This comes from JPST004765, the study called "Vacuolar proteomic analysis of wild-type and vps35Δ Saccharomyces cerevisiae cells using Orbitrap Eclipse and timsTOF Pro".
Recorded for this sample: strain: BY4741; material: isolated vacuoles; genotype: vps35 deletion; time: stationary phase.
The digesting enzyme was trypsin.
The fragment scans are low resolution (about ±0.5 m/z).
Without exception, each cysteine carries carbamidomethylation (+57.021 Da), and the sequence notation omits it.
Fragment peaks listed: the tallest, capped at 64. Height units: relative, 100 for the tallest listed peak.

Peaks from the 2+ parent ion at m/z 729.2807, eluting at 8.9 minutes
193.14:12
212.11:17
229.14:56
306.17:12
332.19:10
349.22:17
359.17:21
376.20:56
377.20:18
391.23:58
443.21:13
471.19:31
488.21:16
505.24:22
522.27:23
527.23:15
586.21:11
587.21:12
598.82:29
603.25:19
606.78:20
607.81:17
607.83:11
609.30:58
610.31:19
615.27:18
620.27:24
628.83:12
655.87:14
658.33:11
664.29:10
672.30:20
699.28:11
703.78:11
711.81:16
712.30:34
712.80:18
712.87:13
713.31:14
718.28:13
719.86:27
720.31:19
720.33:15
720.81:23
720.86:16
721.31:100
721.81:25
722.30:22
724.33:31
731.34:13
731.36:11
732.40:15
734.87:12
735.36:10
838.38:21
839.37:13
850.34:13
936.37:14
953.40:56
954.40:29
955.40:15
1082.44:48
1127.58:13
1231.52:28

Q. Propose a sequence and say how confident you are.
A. NNFEDNDSMSER
Confidence: 99%

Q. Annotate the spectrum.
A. 212.11 b2-NH3, 229.14 b2, 359.17 b3-NH3, 376.20 b3, 377.20 b3 iso1, 391.23 y3, 488.21 b4-NH3, 505.24 b4, 522.27 y4, 603.25 b5-NH3, 609.30 y5, 610.31 y5 iso1, 615.27 y10(2+), 620.27 b5, 672.30 y11(2+), 720.31 parent-H2O(2+), 724.33 y6, 838.38 y7, 839.37 y7 iso1, 936.37 b8, 953.40 y8, 954.40 y8 iso1, 1082.44 y9